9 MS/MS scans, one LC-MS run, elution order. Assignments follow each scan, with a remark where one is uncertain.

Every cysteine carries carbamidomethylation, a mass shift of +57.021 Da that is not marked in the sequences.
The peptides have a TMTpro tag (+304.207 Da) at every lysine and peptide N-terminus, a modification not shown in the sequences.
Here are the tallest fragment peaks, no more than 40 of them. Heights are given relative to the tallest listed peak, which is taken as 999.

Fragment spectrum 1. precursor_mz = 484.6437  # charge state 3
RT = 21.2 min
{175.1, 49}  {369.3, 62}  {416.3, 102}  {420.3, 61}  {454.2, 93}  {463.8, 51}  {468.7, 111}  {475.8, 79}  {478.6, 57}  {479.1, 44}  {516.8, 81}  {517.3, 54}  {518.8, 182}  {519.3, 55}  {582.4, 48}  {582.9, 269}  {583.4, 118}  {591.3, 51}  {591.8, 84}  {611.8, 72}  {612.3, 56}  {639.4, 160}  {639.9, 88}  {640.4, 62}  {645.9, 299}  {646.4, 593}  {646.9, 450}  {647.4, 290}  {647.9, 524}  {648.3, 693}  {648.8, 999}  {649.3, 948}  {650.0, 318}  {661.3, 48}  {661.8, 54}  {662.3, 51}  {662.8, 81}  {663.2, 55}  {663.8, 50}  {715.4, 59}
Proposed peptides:
#1 KAVEQIR (60%)
#2 KAVEAGLR (10%)
More than one peptide fits the precursor and some of the fragments.
Matched peaks, assuming the first:
| m/z | ion |
|---|---|
| 175.1 | y_1 |
| 369.3 | b_1++ |
| 416.3 | y_3 |
| 454.2 | b_3++ |
| 518.8 | b_4++ |
| 582.9 | b_5++ |
| 639.4 | b_6++ |
| 715.4 | y_6 |

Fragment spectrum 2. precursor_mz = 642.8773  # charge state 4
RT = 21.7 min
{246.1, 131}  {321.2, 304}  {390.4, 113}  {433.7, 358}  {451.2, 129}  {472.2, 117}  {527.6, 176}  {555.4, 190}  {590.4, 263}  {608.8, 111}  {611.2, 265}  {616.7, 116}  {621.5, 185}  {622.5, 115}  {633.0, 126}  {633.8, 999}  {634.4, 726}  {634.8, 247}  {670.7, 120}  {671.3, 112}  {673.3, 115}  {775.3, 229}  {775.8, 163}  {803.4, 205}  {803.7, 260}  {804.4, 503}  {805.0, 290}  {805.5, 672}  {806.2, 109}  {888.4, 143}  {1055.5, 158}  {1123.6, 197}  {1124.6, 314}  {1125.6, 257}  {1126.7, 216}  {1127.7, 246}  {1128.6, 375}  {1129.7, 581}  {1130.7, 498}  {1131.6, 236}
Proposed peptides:
#1 KKEPAITSQNSPEAR (55%)
Matched peaks:
| m/z | ion |
|---|---|
| 246.1 | y_2 |
| 472.2 | y_4 |
| 590.4 | b_8+++ |
| 633.0 | b_9+++ |
| 673.3 | y_6 |
| 775.3 | b_13+++ |
| 888.4 | y_8 |

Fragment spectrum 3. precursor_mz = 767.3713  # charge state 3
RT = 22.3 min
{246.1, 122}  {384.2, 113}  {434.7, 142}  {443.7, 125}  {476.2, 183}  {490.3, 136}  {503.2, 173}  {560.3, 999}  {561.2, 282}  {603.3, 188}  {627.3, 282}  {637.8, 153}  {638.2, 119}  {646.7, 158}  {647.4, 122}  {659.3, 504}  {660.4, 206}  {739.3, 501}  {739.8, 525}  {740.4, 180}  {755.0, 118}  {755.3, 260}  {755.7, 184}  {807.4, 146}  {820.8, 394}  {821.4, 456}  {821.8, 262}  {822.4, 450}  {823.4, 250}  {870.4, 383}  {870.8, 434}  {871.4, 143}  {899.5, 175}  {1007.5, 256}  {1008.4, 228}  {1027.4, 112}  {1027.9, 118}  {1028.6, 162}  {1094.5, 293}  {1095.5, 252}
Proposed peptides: no reliable match

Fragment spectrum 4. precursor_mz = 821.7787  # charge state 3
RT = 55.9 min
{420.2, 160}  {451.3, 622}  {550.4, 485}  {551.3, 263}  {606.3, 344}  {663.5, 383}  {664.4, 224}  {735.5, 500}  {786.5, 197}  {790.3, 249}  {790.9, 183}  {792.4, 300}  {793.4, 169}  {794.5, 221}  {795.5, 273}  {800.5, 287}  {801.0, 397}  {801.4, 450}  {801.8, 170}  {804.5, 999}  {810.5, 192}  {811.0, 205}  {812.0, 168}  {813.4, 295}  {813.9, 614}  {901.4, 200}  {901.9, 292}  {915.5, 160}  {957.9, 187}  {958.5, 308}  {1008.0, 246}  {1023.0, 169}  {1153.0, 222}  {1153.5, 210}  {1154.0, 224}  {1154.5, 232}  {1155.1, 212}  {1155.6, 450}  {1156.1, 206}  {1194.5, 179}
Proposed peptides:
#1 DSVWGSGGGQQSVNHLVK (85%)
Matched peaks:
| m/z | ion |
|---|---|
| 420.2 | b_1 |
| 451.3 | y_1 |
| 550.4 | y_2 |
| 606.3 | b_3 |
| 663.5 | y_3 |
| 792.4 | b_4 |
| 793.4 | b_4 iso1 |
| 800.5 | y_4 |
| 901.4 | b_15++ |
| 957.9 | b_16++ |
| 1023.0 | y_17++ |

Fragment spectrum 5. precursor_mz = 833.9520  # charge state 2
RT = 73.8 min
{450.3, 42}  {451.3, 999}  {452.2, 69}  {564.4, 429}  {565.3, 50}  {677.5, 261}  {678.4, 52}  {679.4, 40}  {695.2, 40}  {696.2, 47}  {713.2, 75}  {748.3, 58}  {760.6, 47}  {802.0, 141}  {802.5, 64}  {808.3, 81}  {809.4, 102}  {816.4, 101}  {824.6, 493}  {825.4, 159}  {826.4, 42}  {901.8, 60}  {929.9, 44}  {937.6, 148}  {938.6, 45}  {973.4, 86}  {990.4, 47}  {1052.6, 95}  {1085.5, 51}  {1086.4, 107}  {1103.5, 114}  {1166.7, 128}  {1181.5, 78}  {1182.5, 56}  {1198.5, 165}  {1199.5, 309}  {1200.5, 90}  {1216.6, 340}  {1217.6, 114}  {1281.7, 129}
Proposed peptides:
#1 M(+15.99)YPIDFEK (50%)
Matched peaks:
| m/z | ion |
|---|---|
| 451.3 | y_1 |
| 452.2 | b_1 |
| 824.6 | precursor-H2O++ |
| 937.6 | y_5-H2O |
| 1052.6 | y_6 |
| 1198.5 | b_7-H2O |
| 1216.6 | b_7 |
| 1217.6 | b_7 iso1 |

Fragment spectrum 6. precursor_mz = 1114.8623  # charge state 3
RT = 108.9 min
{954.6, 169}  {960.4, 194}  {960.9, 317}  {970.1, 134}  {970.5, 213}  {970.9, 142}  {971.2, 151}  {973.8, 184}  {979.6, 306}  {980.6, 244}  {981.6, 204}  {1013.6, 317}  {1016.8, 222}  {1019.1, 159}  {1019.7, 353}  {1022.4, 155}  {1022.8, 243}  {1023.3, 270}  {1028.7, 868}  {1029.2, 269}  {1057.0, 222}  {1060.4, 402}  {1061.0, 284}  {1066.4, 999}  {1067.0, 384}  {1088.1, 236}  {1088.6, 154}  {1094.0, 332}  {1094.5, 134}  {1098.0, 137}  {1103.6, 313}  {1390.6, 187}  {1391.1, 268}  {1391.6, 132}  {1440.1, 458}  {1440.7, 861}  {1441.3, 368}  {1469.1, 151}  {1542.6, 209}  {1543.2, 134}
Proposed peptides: no reliable match

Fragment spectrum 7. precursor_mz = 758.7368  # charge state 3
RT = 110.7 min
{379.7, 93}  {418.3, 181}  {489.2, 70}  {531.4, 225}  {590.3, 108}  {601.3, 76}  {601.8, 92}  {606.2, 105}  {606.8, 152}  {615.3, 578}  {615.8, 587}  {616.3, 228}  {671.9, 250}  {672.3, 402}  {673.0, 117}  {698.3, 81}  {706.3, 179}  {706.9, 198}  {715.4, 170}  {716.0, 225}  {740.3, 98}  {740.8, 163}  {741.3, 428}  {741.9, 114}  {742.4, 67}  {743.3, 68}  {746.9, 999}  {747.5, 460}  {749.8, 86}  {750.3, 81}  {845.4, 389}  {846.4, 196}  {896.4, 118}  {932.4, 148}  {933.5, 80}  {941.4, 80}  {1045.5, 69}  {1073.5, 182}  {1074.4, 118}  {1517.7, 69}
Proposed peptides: unknown

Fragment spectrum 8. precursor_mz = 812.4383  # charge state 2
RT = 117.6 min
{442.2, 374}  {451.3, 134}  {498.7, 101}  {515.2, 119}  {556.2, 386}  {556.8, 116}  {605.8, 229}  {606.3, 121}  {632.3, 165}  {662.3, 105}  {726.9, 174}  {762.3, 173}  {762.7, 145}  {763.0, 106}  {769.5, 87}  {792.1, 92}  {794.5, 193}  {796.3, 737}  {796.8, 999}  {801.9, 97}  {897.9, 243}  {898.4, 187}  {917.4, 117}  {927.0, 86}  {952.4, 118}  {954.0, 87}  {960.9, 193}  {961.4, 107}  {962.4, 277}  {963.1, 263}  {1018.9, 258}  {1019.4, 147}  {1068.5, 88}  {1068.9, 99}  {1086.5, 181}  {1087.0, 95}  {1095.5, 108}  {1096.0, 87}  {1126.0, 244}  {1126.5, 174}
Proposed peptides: no peptide assigned

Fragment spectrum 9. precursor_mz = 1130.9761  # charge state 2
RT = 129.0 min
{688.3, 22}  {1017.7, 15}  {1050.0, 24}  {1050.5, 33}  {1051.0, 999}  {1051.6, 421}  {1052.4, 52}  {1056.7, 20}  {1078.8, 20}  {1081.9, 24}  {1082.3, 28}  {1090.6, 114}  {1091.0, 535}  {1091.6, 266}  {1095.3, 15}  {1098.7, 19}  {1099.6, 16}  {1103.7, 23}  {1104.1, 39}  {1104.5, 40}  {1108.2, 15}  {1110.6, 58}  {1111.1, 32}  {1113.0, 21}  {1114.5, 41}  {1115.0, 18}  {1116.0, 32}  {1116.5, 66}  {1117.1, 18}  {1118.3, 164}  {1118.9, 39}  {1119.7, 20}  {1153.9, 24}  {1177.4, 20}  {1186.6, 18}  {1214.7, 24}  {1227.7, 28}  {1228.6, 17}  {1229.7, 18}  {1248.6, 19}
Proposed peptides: not identified

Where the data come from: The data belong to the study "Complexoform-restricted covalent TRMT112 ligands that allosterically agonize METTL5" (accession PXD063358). Sampled organism(s): Homo sapiens. Sample conditions: strain: Ramos; material: cells; extract: streptavidin enrichment of probe-labelled proteins (protein-directed ABPP); method: TMT multiplex, MS3, Orbitrap; multiplexed conditions: DMSO or competitors FWG-1A, FWG-1B, FWG-2A, FWG-2B (50 µM, 3 h) followed by alkyne probes FWG-3A, FWG-3B, FWG-4A, FWG-4B (10 µM, 1 h); fraction: 08. Protein digestion was performed with trypsin. Spectra were acquired by CID fragmentation. Fragments were measured at unit resolution, so match them within 0.5 m/z.